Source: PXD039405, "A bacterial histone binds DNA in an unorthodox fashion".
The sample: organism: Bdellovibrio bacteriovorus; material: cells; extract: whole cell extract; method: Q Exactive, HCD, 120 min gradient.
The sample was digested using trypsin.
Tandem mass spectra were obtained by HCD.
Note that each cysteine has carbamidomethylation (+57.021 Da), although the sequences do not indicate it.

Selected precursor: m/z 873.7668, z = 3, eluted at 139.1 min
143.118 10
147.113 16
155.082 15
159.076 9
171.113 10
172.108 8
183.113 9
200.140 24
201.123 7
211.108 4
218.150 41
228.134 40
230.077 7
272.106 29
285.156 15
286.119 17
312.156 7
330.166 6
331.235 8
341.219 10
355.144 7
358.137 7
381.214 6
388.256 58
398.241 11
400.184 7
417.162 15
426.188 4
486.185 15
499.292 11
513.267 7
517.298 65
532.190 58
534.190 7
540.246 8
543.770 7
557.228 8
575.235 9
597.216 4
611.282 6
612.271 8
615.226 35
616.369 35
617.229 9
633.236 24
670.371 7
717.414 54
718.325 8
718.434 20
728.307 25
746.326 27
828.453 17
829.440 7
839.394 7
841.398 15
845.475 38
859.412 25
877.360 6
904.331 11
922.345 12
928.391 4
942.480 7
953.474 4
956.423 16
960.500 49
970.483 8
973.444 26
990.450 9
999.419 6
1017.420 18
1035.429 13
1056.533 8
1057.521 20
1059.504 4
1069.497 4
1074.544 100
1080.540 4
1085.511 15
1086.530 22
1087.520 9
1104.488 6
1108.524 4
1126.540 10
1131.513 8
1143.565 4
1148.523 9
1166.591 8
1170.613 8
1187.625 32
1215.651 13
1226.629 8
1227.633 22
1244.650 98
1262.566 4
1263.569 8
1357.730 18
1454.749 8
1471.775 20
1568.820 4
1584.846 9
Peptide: ASMPGMMDTILNLGLNDQTVEGLAK 0.99
PTMs: none
Chemical formula: C110H187N29O38S3
Calculated mass: 2618.2754 Da
Precursor error: +1.2 ppm
Cleavages seen: 18 of 24
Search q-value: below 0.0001
Residues the ladder does not order: A1-S2, M3-M6, M7-T9
Assigned peaks: y1 at 147.113, y2 at 218.150, y3 at 331.235, y4 at 388.256, y5 at 517.298, y6 at 616.369, y7 at 717.414, y8 at 845.475, y9 at 960.500, y10 at 1074.544, y11 at 1187.625, y12 at 1244.650, y13 at 1357.730, y14 at 1471.775, y15 at 1584.846, b2 at 159.076, b6 at 575.235, b9 at 922.345, b10 at 1035.429, b11 at 1148.523, b12 at 1262.566, y2-H2O at 200.140, y2-NH3 at 201.123, y5-H2O at 499.292, y8-NH3 at 828.453, y9-H2O at 942.480, y10-H2O at 1056.533, y10-NH3 at 1057.521, y12-H2O at 1226.629, y12-NH3 at 1227.633, y13-H2O^2+ at 670.371, y14-NH3 at 1454.749, b3-H2O at 272.106, b9-H2O at 904.331, b10-H2O at 1017.420, internal LG-CO at 143.118, internal PG at 155.082, internal LG at 171.113, internal LN at 228.134, internal ND at 230.077, internal NLG at 285.156, internal DTI-H2O at 312.156, internal DTI at 330.166, internal ILN at 341.219, internal NDQ at 358.137, internal LNLG at 398.241, internal GLND at 400.184, internal MPGM at 417.162, internal PGMMD at 532.190, internal PGMMDT at 633.236